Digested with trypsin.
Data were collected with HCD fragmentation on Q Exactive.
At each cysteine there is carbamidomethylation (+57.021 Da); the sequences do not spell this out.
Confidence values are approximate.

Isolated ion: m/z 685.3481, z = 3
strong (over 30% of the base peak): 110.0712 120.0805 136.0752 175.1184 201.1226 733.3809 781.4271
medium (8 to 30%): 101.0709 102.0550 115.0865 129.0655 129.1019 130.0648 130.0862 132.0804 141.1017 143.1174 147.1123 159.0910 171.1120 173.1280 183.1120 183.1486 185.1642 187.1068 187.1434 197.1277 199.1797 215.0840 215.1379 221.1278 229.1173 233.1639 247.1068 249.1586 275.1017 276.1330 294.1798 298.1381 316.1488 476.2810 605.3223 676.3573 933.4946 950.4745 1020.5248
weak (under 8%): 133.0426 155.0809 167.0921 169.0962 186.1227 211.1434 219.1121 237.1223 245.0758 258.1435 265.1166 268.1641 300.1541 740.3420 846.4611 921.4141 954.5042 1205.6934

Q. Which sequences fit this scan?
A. LDEDALTYLSSLGAETSLR
Posterior probability: 0.99

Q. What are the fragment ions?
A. 102.0550 [Imm-E], 136.0752 [Imm-Y], 175.1184 [y_1], 201.1226 [a_2], 229.1173 [b_2], 258.1435 [int. SLG], 300.1541 [int. DAL], 476.2810 [y_4], 605.3223 [y_5], 676.3573 [y_6], 733.3809 [y_7], 740.3420 [b_7-H2O], 846.4611 [y_8], 921.4141 [b_8], 933.4946 [y_9], 1020.5248 [y_10]